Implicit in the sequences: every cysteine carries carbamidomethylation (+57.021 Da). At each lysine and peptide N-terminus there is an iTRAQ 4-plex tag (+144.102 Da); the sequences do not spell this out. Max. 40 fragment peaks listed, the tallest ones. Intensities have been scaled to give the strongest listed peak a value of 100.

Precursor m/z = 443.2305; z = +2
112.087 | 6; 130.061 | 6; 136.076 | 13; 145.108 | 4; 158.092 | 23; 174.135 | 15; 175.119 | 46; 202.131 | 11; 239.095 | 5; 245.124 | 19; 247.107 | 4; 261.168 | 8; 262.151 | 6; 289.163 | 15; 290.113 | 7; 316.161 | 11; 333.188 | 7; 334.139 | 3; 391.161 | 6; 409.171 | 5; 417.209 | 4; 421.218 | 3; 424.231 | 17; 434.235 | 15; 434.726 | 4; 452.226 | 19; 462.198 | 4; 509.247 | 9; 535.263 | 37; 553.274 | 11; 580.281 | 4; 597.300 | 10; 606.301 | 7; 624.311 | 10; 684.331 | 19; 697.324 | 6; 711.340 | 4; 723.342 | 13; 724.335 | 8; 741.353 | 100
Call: GSYTASR - confident
Mods: only the fixed ones
Monoisotopic mass: 884.4474 Da
Mass error: -1.1 ppm
Backbone bonds with an ion: 6 of 6
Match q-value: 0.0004
Protein's organism: Mus musculus
Peptide ends: one end was not made by the enzyme
Order not fixed by the main ion series: none
Peak assignments: 112.087 = imm R-NH3, 136.076 = imm Y, 145.108 = cleaved tag, 158.092 = y1-NH3, 174.135 = a1, 175.119 = y1, 202.131 = b1, 245.124 = y2-NH3, 261.168 = a2, 262.151 = y2, 289.163 = b2, 316.161 = y3-NH3, 333.188 = y3, 417.209 = y4-NH3, 424.231 = a3, 434.235 = y4, 452.226 = b3, 535.263 = b4-H2O, 553.274 = b4, 597.300 = y5, 606.301 = b5-H2O, 624.311 = b5, 684.331 = y6, 711.340 = b6

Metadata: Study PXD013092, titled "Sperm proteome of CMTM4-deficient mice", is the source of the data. The sample was prepared from Mus musculus. Conditions of this sample: material: sperm; itraq mix: Cmtm4 knockout and wild type. Enzymatic digestion was performed using trypsin. The instrument in this experiment was Q Exactive.